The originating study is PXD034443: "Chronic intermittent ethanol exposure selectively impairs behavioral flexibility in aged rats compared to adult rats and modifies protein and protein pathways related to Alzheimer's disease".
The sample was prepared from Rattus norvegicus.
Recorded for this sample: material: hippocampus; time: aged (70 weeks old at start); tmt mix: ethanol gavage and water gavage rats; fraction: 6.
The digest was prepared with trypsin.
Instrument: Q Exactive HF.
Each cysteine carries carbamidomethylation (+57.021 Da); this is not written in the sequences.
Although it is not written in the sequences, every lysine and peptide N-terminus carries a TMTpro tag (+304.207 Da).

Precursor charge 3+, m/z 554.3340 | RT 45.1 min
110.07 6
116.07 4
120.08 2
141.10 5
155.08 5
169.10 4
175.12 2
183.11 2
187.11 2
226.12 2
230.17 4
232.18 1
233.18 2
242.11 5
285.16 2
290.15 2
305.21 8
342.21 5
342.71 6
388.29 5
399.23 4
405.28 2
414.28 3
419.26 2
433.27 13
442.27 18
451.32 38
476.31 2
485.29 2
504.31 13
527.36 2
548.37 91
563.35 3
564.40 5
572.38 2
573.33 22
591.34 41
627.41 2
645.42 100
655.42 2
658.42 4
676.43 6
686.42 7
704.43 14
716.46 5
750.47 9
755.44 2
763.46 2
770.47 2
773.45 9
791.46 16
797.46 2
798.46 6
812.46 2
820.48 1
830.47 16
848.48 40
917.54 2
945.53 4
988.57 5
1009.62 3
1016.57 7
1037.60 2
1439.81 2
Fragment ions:
* 451.32 = y1 +K
* 548.37 = y2 +P
* 645.42 = y3 +P
* 716.46 = y4 +A
* 433.27 = b1 +Q
* 504.31 = b2 +A
* 591.34 = b3 +S
* 704.43 = b4 +I
* 791.46 = b5 +S
* 848.48 = b6 +G
* 945.53 = b7 +P
* 1016.57 = b8 +A
* 627.41 = y3-H2O
* 573.33 = b3-H2O
* 686.42 = b4-H2O
* 773.45 = b5-H2O
* 830.47 = b6-H2O
* 405.28 = a1
* 476.31 = a2
* 563.35 = a3
* 676.43 = a4
* 763.46 = a5
* 820.48 = a6
* 917.54 = a7
* 988.57 = a8
* 141.10 = int(PA-CO)
* 155.08 = int(GP)
* 169.10 = int(PA)
* 226.12 = int(GPA)
* 242.11 = int(SGP)
* 305.21 = cleaved tag
ID: QASISGPAPPK 99%
Theoretical neutral mass: 1659.9805 Da; Precursor mass error: -0.2 ppm; Matched intensity: 81%; Cleavages seen: 10 of 10; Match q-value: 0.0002; Neutral mass: 1659.980 Da; Order not shown by the fragments: none